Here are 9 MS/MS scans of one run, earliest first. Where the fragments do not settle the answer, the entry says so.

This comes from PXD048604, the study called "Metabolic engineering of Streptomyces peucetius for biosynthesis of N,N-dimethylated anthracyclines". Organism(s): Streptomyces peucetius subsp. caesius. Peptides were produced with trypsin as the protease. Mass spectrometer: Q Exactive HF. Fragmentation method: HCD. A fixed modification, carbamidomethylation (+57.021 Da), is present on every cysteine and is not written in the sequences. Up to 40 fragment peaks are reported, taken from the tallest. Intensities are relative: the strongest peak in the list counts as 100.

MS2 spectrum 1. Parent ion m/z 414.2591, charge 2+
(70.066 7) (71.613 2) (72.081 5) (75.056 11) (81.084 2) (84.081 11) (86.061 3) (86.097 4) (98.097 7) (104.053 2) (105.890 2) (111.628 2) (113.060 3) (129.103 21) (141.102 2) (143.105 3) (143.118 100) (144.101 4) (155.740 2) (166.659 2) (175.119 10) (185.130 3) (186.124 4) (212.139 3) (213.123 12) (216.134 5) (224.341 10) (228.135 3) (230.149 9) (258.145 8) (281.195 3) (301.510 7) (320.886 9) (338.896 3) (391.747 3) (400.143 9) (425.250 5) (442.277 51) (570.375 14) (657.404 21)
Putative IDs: not identified
Neutral mass: 826.504 Da

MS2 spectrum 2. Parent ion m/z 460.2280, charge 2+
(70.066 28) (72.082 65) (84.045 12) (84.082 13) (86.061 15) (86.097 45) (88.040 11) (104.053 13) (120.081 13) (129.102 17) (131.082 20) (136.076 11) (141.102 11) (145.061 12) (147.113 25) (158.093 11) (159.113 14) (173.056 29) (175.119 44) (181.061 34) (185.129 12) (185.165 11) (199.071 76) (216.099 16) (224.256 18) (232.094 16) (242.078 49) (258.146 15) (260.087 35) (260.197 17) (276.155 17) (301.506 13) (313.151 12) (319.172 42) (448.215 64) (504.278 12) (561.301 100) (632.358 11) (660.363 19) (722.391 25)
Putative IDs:
1. DGSVLEGSR, 95%
Formula: C36H62N12O16
Precursor mass error: +0.8 ppm
Neutral mass: 918.441 Da
Residues the ladder does not order: D1-G2, G7-S8
Fragment assignments: 561.30 = y5+, 72.08 = immonium V, 448.22 = y4+, 242.08 = b3-H2O+, 86.10 = immonium L/I, 175.12 = y1+, 319.17 = y3+, 260.09 = b3+, 173.06 = b2+, 660.36 = y6+, 232.09 = a3+, 216.10 = y4-NH3++, 84.05 = immonium E-H2O, 145.06 = a2+, 88.04 = a1+, 158.09 = y1-NH3+

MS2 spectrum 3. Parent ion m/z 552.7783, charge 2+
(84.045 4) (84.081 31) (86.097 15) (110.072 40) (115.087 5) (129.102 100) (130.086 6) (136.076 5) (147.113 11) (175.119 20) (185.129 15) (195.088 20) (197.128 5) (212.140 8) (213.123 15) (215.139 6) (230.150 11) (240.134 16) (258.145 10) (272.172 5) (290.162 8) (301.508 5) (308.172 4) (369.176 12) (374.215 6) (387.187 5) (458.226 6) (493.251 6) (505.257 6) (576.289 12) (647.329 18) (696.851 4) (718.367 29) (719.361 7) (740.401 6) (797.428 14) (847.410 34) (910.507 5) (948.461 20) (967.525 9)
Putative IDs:
1. KEMADVQQR, 35%
Neutral mass: 1103.542 Da
Fragment assignments: 847.41 = y7+, 84.08 = immonium K-NH3, 175.12 = y1+, 240.13 = b2-H2O+, 230.15 = a2+, 258.15 = b2+, 84.05 = immonium E-H2O

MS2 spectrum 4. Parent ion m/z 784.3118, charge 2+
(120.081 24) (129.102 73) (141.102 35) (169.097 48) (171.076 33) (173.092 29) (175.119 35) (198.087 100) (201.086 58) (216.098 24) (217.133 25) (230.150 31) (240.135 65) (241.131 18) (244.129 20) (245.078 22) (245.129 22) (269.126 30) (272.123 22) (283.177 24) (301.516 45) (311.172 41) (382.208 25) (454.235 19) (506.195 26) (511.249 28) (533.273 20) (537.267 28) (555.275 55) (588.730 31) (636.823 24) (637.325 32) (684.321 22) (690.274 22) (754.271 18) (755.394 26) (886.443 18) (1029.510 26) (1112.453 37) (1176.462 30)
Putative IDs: no peptide assigned
Neutral mass: 1566.609 Da

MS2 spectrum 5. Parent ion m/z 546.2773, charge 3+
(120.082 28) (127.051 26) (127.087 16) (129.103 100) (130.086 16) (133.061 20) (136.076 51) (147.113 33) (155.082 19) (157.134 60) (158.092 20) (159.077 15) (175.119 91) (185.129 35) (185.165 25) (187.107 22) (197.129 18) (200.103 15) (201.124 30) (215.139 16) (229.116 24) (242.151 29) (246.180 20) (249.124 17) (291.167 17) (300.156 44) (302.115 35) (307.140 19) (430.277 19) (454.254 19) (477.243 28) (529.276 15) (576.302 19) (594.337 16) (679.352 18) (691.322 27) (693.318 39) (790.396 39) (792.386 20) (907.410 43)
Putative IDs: unassigned
Neutral mass: 1635.810 Da

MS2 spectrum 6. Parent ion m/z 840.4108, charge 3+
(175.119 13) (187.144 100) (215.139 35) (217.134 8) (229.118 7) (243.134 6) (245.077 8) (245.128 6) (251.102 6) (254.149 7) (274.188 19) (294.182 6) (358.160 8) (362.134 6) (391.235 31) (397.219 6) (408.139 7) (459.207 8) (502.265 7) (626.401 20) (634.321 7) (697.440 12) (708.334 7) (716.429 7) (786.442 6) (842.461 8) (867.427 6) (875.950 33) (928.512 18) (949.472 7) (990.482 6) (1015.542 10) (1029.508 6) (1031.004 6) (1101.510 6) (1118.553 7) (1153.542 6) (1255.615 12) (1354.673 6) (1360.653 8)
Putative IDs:
1. LDATPSGTTCTPSSQSPDLTLDVR, 90%
Formula: C103H171N29O42S
Precursor mass error: +9.9 ppm
Neutral mass: 2518.211 Da
Residues the ladder does not order: L1-D2, A3-Q15, P17-D18, L19-D22
Fragment assignments: 274.19 = y2+, 928.51 = y8+, 175.12 = y1+, 1015.54 = y9+, 716.43 = y6+, 229.12 = b2+

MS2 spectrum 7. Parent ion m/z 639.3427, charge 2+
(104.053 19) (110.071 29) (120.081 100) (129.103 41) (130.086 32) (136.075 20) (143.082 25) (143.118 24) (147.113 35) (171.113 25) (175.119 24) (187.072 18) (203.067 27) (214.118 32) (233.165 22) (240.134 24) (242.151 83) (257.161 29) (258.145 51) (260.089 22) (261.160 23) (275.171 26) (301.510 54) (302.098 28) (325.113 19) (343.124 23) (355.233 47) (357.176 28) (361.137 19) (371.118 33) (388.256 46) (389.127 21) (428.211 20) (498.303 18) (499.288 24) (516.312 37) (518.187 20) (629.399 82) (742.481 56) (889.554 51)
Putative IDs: no reliable match
Neutral mass: 1276.671 Da

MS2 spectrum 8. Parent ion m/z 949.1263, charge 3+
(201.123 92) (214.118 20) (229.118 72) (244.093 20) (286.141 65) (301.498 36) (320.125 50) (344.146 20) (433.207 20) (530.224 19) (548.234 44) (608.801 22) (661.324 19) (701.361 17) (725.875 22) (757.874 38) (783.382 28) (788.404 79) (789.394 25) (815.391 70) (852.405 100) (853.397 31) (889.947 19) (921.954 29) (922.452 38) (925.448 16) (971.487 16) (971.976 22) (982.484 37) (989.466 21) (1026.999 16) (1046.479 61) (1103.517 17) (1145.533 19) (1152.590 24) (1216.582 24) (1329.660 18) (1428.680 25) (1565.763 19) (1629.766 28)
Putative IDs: unassigned
Neutral mass: 2844.357 Da

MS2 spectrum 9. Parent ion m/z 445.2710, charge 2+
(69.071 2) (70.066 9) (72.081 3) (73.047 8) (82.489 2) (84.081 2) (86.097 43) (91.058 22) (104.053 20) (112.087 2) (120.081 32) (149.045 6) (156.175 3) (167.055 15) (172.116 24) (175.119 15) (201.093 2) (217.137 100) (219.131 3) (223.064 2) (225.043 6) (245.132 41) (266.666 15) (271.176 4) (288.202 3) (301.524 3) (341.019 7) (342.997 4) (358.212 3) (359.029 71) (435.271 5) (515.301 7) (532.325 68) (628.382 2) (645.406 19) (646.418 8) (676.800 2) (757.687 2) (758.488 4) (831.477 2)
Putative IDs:
1. MLKQTLR, 40%
Neutral mass: 888.527 Da
Fragment assignments: 217.14 = a2+, 86.10 = immonium L/I, 245.13 = b2+, 104.05 = immonium M, 645.41 = y5+, 175.12 = y1+, 758.49 = y6+, 271.18 = y2-NH3+, 288.20 = y2+, 358.21 = b6++, 84.08 = immonium K-NH3, 112.09 = immonium R-NH3, 628.38 = y5-NH3+